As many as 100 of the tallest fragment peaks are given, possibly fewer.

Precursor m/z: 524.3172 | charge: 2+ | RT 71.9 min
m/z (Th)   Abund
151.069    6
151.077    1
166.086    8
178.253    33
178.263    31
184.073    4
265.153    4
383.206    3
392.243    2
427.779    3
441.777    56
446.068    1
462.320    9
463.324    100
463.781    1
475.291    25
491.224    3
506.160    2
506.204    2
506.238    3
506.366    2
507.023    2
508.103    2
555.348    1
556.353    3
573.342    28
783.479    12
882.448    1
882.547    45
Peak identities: 166.086 [y1 +F], 265.153 [y2 +V], 475.291 [y4 +PL], 573.342 [b5], 783.479 [b7 +PL], 392.243 [b7^2], 882.547 [b8 +V], 441.777 [b8^2]
Best candidate: KLM(ox)AIPLVF - 0.90
Mods: oxidation on M3 | Chemical formula: C51H86N10O11S | Theoretical neutral mass: 1046.6198 Da | Share of listed intensity explained: 46% | Bond coverage: 3 of 8 | Protein match: Complex I assembly factor TMEM126B, mitochondrial (TMEM126B, Q8IUX1) | Residues: 195-203 | Taxon: Homo sapiens | Precursor neutral mass: 1046.620 Da

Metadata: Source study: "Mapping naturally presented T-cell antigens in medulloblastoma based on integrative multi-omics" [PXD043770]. The sample was taken from Homo sapiens. The sample: material: brain tumor tissue; clinical group: medulloblastoma; extract: HLA class I immunoprecipitation (W6/32). There was no protease digestion in this experiment. Instrument: Orbitrap Fusion Lumos (fragmentation by CID).